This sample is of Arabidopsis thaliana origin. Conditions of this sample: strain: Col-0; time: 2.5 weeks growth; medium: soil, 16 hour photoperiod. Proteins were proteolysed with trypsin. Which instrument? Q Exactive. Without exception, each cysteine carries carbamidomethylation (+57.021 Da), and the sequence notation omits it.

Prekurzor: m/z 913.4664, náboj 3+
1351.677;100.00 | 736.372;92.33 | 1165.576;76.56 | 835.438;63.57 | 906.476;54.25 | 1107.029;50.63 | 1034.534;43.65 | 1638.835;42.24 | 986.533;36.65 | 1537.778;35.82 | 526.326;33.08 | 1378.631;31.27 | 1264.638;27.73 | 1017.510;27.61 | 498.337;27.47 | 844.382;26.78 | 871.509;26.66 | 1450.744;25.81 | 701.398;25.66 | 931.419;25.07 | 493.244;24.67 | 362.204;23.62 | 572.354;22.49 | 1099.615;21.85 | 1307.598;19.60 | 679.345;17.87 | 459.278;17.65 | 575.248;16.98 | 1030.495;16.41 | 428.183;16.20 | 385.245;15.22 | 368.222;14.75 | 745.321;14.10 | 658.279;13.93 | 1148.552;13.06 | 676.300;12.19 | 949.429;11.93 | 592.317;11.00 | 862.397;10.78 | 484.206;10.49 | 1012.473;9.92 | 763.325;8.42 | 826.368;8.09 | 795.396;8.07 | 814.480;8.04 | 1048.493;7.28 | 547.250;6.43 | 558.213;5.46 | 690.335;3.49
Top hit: GLELIPSENFTSVSVMQAVGSVMTNK [0.99]
PTMs: none; Theoretical neutral mass: 2737.3667 Da; Precursor mass error: +3.9 ppm; Share of listed intensity explained: 64%; Bond coverage: 15 of 25; Precursor neutral mass: 2737.377 Da; Order not fixed by the main ion series: G1-I5, P6-F10, T24-K26
Peak labels: y3 (362.204); internal PSEN (428.183); y4 (493.244); b5 (526.326); internal PSENF (575.248); y5 (592.317); internal PSENFT (676.300); y6 (679.345); y7 (736.372); y8 (835.438); y9 (906.476); y10-NH3 (1017.510); y10 (1034.534); y21^2 (1107.029); y11-NH3 (1148.552); y11 (1165.576); y12 (1264.638); y13 (1351.677); y14 (1450.744); y15 (1537.778); y16 (1638.835)